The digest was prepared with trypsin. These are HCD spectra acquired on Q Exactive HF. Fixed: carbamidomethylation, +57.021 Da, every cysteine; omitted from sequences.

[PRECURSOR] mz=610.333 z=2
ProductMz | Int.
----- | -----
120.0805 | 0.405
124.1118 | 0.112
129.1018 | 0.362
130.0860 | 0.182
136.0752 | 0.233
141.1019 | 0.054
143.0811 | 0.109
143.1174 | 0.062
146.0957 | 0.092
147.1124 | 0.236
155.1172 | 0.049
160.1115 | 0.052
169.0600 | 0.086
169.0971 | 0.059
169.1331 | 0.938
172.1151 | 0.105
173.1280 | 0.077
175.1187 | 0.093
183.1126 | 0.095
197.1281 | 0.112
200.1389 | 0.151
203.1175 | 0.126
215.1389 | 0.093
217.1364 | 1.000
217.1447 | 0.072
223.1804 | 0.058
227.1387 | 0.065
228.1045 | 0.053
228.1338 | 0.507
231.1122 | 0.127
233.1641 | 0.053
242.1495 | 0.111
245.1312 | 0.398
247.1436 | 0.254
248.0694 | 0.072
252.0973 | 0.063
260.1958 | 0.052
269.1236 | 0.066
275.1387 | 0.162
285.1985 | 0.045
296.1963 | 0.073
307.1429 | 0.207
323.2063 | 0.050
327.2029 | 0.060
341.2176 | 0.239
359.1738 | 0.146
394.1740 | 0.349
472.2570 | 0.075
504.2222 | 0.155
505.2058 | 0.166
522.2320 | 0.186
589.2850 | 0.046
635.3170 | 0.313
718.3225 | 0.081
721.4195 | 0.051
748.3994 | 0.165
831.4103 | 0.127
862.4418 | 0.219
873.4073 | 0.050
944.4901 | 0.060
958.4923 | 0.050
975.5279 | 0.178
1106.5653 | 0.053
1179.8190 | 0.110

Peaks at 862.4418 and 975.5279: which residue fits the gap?
Peak-to-peak difference 113.0861; matches leucine or isoleucine (L/I), residue mass 113.0841.

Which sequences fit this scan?
1. IMINILQSCK (near certain, 99%)

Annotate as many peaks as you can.
129.1018: y1-H2O; 130.0860: y1-NH3; 147.1124: y1; 217.1364: a2; 245.1312: b2; 307.1429: y2; 341.2176: internal-INI; 359.1738: internal-MIN; 394.1740: y3; 472.2570: b4; 504.2222: y4-H2O; 505.2058: y4-NH3; 522.2320: y4; 635.3170: y5; 748.3994: y6; 862.4418: y7; 958.4923: y8-NH3; 975.5279: y8; 1106.5653: y9